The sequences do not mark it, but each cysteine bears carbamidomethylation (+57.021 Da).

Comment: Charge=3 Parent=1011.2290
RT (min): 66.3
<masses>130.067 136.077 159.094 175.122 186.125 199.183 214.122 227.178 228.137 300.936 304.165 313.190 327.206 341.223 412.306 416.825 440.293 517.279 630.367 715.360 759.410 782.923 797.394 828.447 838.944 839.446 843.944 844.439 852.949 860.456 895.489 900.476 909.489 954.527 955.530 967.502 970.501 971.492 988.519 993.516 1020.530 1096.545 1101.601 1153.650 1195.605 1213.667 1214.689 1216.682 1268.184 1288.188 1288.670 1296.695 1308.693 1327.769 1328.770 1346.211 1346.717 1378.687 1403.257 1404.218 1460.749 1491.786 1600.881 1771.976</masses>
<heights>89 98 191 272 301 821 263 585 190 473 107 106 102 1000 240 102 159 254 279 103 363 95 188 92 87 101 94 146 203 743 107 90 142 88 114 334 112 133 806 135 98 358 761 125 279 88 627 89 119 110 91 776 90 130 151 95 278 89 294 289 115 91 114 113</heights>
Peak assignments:
m/z 159.094: imm(W)
m/z 175.122: y1
m/z 186.125: internal-NV-CO
m/z 199.183: a2
m/z 214.122: internal-NV
m/z 227.178: b2
m/z 228.137: internal-LN
m/z 304.165: y2
m/z 327.206: internal-LNV
m/z 341.223: b3
m/z 440.293: b4
m/z 517.279: y4
m/z 630.367: y5
m/z 759.410: y6
m/z 843.944: b16-H2O++
m/z 844.439: b16-NH3++
m/z 852.949: b16++
m/z 860.456: y7
m/z 900.476: b17-H2O++
m/z 909.489: b17++
m/z 954.527: y16++
m/z 970.501: y8-H2O
m/z 971.492: y8-NH3
m/z 988.519: y8
m/z 1101.601: y9
m/z 1214.689: y10
m/z 1268.184: y22++
m/z 1288.188: y23-NH3++
m/z 1296.695: y23++
m/z 1327.769: y11
m/z 1328.770: y11 iso1
m/z 1346.211: y24++
m/z 1346.717: y24++ iso1
m/z 1403.257: y25++
m/z 1600.881: y13
Candidates:
#1 LLNVGDDVVAQHGLSWIILQTEINVER, probability 99%
Monoisotopic mass: 3030.6138 Da
Share of listed intensity explained: 71%
Backbone bonds with an ion: 16 of 26
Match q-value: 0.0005
Protein's organism: Carnobacterium maltaromaticum
Measured neutral mass: 3030.665 Da
Stretches of unproven order: D6-Q11, H12-L14, S15-W16, N24-V25

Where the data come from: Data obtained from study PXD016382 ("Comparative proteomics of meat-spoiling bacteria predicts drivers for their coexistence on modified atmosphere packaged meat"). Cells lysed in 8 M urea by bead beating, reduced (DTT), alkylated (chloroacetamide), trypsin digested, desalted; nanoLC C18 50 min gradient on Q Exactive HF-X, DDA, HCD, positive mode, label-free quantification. Experimental condition: material: bacterial cells; medium: meat simulation medium; time: exponential growth phase. The enzyme used for digestion was trypsin. Mass spectrometer: Q Exactive HF-X. Fragmentation method: HCD.